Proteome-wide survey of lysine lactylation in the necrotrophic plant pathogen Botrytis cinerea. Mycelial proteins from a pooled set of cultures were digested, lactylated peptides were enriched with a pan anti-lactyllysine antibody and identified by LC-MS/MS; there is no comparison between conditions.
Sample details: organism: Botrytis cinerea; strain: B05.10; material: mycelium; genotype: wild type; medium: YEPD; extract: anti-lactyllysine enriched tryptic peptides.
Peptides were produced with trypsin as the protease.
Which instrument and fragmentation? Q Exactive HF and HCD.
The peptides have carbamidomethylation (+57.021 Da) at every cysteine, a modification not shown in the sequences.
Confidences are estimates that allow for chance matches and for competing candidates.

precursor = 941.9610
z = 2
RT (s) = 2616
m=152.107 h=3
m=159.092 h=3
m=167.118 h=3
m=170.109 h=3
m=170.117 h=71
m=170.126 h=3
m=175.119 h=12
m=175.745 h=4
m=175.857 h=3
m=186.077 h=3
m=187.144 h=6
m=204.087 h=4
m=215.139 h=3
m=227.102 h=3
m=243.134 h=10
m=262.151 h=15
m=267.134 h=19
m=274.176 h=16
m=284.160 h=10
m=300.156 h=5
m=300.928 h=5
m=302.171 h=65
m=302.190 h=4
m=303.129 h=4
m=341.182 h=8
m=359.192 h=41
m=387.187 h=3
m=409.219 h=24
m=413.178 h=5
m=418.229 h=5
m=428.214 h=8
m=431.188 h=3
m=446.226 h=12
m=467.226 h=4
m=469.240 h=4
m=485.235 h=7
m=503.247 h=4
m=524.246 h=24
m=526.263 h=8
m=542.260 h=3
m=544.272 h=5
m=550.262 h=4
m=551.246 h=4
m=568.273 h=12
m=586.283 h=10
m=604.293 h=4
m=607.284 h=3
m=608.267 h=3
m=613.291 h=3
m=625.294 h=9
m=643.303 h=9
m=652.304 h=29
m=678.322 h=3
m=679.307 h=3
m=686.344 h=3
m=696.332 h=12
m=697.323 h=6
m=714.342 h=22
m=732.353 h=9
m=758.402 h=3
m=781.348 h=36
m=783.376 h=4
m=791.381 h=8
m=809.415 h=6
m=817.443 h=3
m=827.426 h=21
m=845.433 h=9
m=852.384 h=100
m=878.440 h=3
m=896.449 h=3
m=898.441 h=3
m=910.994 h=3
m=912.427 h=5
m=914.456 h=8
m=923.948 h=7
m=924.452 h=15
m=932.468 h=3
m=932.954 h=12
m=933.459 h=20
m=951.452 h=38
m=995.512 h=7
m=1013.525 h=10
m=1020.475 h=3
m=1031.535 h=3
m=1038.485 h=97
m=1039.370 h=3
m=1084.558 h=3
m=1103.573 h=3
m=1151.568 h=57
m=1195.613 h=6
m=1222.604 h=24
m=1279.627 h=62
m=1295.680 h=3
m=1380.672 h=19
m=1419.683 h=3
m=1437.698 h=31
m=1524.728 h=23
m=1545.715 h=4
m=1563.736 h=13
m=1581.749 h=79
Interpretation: SK(hib)GSGTGALSVAEQDFSR (0.90)
Calculated mass: 1881.9068 Da; Explained intensity: 76%; Bond coverage: 17 of 17; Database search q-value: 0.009; Measured neutral mass: 1881.907 Da; Termini: one end was not made by the enzyme
What each peak is: 175.119 -> y1, 262.151 -> y2, 409.219 -> y3, 524.246 -> y4, 652.304 -> y5, 781.348 -> y6, 852.384 -> y7, 951.452 -> y8, 1038.485 -> y9, 1151.568 -> y10, 1222.604 -> y11, 1279.627 -> y12, 1380.672 -> y13, 1437.698 -> y14, 1524.728 -> y15, 1581.749 -> y16, 791.381 -> y16++, 898.441 -> y17++, 302.171 -> b2, 359.192 -> b3, 446.226 -> b4, 503.247 -> b5, 604.293 -> b6, 732.353 -> b8, 845.433 -> b9, 932.468 -> b10, 1031.535 -> b11, 1020.475 -> y9-H2O, 1419.683 -> y14-H2O, 1563.736 -> y16-H2O, 284.160 -> b2-H2O, 341.182 -> b3-H2O, 428.214 -> b4-H2O, 485.235 -> b5-H2O, 586.283 -> b6-H2O, 643.303 -> b7-H2O, 714.342 -> b8-H2O, 827.426 -> b9-H2O, 914.456 -> b10-H2O, 1013.525 -> b11-H2O, 1084.558 -> b12-H2O, 274.176 -> a2, 418.229 -> a4, 817.443 -> a9, 932.954 -> prec-H2O++, 300.156 -> int VAE, 303.129 -> int GSGT, 387.187 -> int SVAE, 933.459 -> prec-H2O++ M+1